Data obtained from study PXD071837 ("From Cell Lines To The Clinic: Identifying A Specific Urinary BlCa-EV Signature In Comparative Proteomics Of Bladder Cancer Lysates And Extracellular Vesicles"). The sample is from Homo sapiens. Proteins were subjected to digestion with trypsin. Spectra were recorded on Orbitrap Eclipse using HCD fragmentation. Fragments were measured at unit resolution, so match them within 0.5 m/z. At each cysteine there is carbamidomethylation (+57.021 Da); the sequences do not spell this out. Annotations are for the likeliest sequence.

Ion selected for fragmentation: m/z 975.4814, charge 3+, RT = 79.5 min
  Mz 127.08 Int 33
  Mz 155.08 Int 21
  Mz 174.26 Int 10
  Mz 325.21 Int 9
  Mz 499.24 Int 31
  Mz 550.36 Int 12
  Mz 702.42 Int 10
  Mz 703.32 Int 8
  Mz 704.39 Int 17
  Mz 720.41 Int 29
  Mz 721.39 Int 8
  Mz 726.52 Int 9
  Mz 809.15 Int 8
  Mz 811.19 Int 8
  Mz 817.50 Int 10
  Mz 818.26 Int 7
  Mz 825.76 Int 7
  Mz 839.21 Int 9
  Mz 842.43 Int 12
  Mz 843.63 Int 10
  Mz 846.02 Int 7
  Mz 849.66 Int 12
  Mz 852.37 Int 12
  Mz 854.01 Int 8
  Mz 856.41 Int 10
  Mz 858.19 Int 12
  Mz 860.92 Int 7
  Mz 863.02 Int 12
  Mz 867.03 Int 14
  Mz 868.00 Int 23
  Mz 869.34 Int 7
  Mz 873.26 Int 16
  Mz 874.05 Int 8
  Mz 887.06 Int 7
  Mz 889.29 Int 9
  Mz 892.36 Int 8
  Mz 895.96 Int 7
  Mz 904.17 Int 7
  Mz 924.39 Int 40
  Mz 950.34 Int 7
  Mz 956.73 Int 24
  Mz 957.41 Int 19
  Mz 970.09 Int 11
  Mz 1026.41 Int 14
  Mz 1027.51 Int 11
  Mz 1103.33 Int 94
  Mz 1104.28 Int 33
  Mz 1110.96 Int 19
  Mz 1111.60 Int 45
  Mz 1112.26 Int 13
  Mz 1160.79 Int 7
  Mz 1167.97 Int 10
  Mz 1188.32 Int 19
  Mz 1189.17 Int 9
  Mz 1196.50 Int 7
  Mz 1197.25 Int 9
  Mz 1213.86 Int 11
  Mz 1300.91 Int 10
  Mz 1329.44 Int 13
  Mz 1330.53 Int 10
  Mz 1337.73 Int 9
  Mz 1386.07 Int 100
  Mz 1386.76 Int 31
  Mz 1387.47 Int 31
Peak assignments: no ion series assigned
Likeliest peptide: not identified
Precursor neutral mass: 2923.422 Da